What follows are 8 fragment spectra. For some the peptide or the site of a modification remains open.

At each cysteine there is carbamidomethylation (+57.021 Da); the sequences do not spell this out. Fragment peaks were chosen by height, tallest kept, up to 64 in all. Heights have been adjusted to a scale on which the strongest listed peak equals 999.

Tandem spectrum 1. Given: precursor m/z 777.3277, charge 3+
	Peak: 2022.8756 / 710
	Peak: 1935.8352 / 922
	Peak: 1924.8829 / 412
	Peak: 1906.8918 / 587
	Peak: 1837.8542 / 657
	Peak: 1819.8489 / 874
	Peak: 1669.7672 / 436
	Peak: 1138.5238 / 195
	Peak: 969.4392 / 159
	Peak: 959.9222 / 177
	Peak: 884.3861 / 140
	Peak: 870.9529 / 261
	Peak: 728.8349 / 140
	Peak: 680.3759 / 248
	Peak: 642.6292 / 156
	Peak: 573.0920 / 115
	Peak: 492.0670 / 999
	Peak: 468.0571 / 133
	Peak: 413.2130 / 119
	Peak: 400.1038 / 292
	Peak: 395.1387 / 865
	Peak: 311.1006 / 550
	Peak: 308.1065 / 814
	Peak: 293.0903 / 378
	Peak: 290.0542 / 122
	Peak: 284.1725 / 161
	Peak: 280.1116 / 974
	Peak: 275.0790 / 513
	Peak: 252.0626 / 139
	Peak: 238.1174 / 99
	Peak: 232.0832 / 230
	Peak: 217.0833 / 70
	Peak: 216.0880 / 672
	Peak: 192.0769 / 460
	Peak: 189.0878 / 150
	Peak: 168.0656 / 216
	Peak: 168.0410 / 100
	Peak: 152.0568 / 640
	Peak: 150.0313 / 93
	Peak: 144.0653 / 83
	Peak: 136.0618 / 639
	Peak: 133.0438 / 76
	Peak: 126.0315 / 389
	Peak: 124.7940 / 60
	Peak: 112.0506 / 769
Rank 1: CFSPAPNTSSRPS(+79.97)T(+79.97)PAVEHK
Conf.: 20%
Alternative assignments: CFSPAPNTSS(+79.97)RPST(+79.97)PAVEHK (confidence 15%); CFSPAPNTS(+79.97)SRPST(+79.97)PAVEHK (confidence 15%); CFSPAPNTS(+79.97)S(+79.97)RPSTPAVEHK (confidence 5%); something else (confidence 45%)
Annotation for the first candidate: 284.17 = y2 +HK, 413.21 = y3 +E, 680.38 = y6 +PAV, 884.39 = y15²⁺, 1935.84 = y17 +PA, 2022.88 = y18 +S, 308.11 = b2 +CF, 395.14 = b3 +S, 1669.77 = y15-H3PO4, 1837.85 = y17-H3PO4, 959.92 = y17-NH3²⁺, 1924.88 = y18-H3PO4, 133.04 = a1, 280.11 = a2

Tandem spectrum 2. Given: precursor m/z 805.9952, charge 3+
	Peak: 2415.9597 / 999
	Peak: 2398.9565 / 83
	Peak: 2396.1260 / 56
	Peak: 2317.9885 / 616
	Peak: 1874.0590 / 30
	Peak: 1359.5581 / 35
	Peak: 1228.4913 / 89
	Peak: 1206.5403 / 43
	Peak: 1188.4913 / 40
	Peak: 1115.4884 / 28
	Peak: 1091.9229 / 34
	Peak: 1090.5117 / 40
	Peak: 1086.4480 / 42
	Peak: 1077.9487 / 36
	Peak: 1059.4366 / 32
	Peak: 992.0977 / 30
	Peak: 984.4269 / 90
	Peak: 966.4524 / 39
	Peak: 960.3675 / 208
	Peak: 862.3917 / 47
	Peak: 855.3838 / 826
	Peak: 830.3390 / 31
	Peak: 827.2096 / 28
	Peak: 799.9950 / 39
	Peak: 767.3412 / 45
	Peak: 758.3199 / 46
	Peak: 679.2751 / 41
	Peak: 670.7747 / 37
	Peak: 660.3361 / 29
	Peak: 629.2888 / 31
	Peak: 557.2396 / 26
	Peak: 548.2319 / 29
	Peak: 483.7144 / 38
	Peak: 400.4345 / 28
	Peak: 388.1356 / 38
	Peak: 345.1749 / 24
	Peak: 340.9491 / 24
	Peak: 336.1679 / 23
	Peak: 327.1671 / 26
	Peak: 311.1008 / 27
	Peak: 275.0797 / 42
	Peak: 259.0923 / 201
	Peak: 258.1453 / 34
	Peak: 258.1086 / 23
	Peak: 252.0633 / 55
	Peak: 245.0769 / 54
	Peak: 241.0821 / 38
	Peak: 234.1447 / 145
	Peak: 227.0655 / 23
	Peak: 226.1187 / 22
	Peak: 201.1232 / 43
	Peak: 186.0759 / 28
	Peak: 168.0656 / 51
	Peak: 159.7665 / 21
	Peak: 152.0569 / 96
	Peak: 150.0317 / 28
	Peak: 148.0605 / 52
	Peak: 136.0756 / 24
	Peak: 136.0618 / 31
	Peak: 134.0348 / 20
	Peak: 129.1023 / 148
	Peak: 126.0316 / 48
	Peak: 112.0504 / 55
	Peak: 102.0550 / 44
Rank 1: KESFS(+79.97)VSDVEDEEPEHEESK
Conf.: 45%
Alternative assignments: KES(+79.97)FSVSDVEDEEPEHEESK (confidence 35%); KESFSVS(+79.97)DVEDEEPEHEESK (confidence 15%)
Protein: Sodium/calcium exchanger membrane region domain-containing protein (A0A913XSM6)
Annotation for the first candidate: 234.14 = y2 +SK, 629.29 = y5 +HEE, 855.38 = y7 +PE, 984.43 = y8 +E, 557.24 = y9²⁺ +E, 1228.49 = y10 +D, 679.28 = y11²⁺ +E, 258.15 = b2 +KE, 345.17 = b3 +S, 758.32 = b6 +FS(+79.97)V, 960.37 = b8 +SD, 1059.44 = b9 +V, 1188.49 = b10 +E, 1091.92 = b18²⁺, 129.10 = y1-H2O, 483.71 = y8-H2O²⁺, 548.23 = y9-H2O²⁺, 327.17 = b3-H2O, 660.34 = b6-H3PO4, 862.39 = b8-H3PO4, 1090.51 = b10-H3PO4, 1086.45 = b19-H3PO4²⁺, 800.00 = p-H2O³⁺, 2415.96 = p, 102.06 = imm E

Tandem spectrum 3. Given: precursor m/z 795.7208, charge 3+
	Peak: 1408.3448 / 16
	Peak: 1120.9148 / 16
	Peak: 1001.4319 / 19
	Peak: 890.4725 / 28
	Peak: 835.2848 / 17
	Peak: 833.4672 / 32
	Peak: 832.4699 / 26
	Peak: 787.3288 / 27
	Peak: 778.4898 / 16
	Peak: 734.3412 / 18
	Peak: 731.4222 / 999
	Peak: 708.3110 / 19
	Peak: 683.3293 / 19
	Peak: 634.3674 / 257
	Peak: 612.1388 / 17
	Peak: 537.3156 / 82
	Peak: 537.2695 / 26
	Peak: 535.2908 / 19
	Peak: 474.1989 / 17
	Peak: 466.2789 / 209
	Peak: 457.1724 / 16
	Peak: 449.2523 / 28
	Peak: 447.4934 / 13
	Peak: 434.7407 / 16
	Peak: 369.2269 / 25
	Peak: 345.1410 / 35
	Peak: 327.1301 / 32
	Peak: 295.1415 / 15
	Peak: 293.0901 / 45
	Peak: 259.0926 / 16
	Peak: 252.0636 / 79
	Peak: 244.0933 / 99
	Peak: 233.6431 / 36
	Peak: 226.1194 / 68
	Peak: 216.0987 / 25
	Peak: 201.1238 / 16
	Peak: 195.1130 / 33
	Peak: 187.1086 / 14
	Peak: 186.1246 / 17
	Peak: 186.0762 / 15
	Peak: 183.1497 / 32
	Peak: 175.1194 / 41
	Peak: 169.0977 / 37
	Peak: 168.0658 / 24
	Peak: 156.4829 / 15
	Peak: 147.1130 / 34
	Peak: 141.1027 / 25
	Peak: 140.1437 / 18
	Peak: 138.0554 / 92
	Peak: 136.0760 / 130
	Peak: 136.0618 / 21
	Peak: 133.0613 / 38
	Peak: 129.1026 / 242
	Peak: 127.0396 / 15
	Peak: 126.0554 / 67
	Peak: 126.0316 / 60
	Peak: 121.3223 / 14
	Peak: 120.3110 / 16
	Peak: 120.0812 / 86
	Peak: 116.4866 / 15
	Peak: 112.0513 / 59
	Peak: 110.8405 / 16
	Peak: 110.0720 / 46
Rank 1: DQTFGKPQS(+79.97)LEELTPPAPPPR
Conf.: 75%
Alternative assignments: DQTFGKPQSLEELT(+79.97)PPAPPPR (confidence 10%)
Protein: Uncharacterized protein (A0A913WZT5)
Annotation for the first candidate: 175.12 = y1 +R, 369.23 = y3 +PP, 466.28 = y4 +P, 233.64 = y4²⁺, 537.32 = y5 +A, 634.37 = y6 +P, 731.42 = y7 +P, 832.47 = y8 +T, 244.09 = b2 +DQ, 345.14 = b3 +T, 449.25 = y4-NH3, 327.13 = b3-H2O, 474.20 = b4-H2O, 216.10 = a2, 141.10 = int PA-CO, 169.10 = int PA, 186.12 = int GK, 195.11 = int PP, 226.12 = int PQ, 259.09 = int EE, 120.08 = imm F

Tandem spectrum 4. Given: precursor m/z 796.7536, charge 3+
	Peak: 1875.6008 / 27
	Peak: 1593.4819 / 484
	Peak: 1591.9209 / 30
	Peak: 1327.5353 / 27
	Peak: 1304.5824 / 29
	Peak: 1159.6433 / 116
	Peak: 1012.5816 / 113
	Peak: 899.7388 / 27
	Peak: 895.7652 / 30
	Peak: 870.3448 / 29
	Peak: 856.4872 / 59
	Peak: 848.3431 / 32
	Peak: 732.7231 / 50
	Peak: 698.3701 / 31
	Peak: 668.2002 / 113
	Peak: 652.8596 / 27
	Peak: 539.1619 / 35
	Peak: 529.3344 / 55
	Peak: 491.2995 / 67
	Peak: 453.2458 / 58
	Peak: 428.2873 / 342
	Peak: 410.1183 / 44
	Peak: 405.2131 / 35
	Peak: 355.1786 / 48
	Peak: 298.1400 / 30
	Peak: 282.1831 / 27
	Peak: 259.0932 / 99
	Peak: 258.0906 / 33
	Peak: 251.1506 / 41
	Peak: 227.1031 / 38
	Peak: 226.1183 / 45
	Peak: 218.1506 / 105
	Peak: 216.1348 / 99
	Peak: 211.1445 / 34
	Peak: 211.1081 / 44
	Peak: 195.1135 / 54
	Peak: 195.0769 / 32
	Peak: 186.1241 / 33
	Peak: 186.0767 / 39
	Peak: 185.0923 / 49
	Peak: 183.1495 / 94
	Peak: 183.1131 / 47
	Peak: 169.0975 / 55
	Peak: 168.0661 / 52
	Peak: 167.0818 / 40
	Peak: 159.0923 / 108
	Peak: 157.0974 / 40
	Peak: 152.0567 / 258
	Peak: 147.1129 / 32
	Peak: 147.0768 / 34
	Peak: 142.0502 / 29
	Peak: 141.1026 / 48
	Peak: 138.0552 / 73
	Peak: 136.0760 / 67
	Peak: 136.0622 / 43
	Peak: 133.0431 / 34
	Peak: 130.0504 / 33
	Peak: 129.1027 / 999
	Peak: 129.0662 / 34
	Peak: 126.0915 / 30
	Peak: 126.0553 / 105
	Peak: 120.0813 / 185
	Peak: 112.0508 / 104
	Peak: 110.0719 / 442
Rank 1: ASKPS(+79.97)PVKPAWFGVNNVTPIAK
Conf.: 80%
Alternative assignments: AS(+79.97)KPSPVKPAWFGVNNVTPIAK (confidence 10%)
Protein: Uncharacterized protein (A0A913Y4Y1)
Annotation for the first candidate: 147.11 = y1 +K, 218.15 = y2 +A, 428.29 = y4 +PI, 529.33 = y5 +T, 856.49 = y8 +NNV, 1012.58 = y10 +GV, 1159.64 = y11 +F, 129.10 = y1-H2O, 453.25 = b5-H3PO4, 282.18 = int PIA, 355.18 = int PAW, 120.08 = imm F, 159.09 = imm W

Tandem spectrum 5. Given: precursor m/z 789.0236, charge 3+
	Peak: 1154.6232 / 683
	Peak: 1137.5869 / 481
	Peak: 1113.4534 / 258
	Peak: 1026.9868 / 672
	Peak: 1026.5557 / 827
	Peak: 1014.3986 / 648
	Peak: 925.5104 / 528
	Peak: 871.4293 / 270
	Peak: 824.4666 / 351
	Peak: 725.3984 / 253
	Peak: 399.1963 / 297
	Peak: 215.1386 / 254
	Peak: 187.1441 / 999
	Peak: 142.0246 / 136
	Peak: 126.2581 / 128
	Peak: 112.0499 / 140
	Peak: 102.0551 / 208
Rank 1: TLS(+79.97)QDDDQEVQTTVNVLHDK
Conf.: 90%
Formula: C94H154N27O42P
Explained intensity: 91%
Protein: Dystrophin (A0A913XZ91)
Annotation: 399.20 = y3 +HDK, 725.40 = y6 +NVL, 824.47 = y7 +V, 925.51 = y8 +T, 1026.56 = y9 +T, 1154.62 = y10 +Q, 215.14 = b2 +TL, 1137.59 = y10-NH3, 1026.99 = y18-H3PO4²⁺, 1014.40 = b9-H3PO4, 1113.45 = b10-H3PO4, 187.14 = a2, 102.06 = imm E

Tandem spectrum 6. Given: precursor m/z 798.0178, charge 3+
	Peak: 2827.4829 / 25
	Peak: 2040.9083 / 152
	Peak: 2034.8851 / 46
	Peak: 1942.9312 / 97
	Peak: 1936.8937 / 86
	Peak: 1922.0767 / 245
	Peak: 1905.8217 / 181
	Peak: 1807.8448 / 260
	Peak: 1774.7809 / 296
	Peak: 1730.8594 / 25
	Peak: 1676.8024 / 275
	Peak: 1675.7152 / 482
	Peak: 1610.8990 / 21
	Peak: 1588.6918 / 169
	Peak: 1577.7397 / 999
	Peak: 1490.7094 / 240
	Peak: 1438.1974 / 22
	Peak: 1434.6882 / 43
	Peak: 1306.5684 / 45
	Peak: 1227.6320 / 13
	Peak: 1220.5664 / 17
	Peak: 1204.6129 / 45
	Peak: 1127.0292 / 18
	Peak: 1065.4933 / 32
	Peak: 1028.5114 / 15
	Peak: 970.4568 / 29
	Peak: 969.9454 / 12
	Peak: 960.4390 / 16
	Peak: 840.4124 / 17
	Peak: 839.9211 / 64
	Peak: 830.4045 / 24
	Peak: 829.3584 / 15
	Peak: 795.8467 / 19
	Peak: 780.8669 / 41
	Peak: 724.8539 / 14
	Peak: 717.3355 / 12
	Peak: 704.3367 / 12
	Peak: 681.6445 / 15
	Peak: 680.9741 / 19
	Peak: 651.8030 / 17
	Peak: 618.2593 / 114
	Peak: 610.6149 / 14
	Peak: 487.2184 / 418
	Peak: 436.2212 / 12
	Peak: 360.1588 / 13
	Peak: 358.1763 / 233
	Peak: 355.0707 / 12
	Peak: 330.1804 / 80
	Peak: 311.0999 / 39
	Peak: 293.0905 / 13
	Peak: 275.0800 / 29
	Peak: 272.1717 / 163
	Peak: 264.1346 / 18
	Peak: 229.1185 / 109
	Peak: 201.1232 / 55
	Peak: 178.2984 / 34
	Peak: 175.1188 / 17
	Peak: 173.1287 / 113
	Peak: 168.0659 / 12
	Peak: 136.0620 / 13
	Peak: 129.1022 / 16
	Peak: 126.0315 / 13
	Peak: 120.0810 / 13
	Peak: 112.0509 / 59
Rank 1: (-17.03)-QFVEMVSGNDSEVRPSAHS(+79.97)PR
Conf.: 75%
Alternative assignments: (-17.03)-QFVEMVSGNDSEVRPS(+79.97)AHSPR (confidence 10%); (-17.03)-QFVEMVSGNDS(+79.97)EVRPSAHSPR (confidence 5%)
Protein: Ran-binding protein 9 (A0A913Y7Z5)
Annotation for the first candidate: 175.12 = y1 +R, 272.17 = y2 +P, 651.80 = y11²⁺, 1588.69 = y14 +GND, 1675.72 = y15 +S, 1774.78 = y16 +V, 1905.82 = y17 +M, 2034.89 = y18 +E, 358.18 = b3 +(-17.03)-QFV, 487.22 = b4 +E, 618.26 = b5 +M, 717.34 = b6 +V, 1204.61 = y11-H3PO4, 1490.71 = y14-H3PO4, 1577.74 = y15-H3PO4, 829.36 = y15-H2O²⁺, 1676.80 = y16-H3PO4, 1807.84 = y17-H3PO4, 1936.89 = y18-H3PO4, 330.18 = a3, 201.12 = int VE-CO, 229.12 = int VE, 360.16 = int VEM, 120.08 = imm F

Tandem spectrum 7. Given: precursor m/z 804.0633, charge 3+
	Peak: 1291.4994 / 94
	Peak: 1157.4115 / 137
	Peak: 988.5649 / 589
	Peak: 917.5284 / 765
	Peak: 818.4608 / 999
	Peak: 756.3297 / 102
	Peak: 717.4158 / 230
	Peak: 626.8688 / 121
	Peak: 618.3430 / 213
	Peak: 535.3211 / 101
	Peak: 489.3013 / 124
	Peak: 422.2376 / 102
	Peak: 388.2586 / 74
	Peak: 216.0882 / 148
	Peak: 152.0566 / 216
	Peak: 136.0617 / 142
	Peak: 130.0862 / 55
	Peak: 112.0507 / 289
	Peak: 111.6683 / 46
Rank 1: EKS(+79.97)LLQNEGDDLAVTVETLQK
Conf.: 90%
Formula: C99H169N26O41P
Explained intensity: 67%
Annotation: 388.26 = y3 +LQK, 489.30 = y4 +T, 618.34 = y5 +E, 717.42 = y6 +V, 818.46 = y7 +T, 917.53 = y8 +V, 988.56 = y9 +A, 130.09 = y1-NH3

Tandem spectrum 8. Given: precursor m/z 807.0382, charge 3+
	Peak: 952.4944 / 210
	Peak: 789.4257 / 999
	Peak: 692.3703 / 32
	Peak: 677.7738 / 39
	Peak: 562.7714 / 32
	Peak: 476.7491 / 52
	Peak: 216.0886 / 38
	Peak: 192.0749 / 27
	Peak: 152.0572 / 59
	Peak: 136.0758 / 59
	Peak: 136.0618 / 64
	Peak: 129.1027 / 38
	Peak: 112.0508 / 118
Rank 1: KT(+79.97)PSGM(+15.99)ANLNDELYPAAVFER
Conf.: 45%
Alternative assignments: KTPS(+79.97)GM(+15.99)ANLNDELYPAAVFER (confidence 15%); something else (confidence 40%)
Annotation for the first candidate: 692.37 = y6, 789.43 = y7 +P, 952.49 = y8 +Y, 476.75 = y8²⁺, 677.77 = b12²⁺, 136.08 = imm Y

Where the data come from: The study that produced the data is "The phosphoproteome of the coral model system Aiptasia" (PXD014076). This one is from Exaiptasia diaphana. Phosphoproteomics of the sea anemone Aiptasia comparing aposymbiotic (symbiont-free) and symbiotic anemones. The protease here was trypsin. Processing: isotope clusters collapsed and converted to charge 1; other peaks left as measured.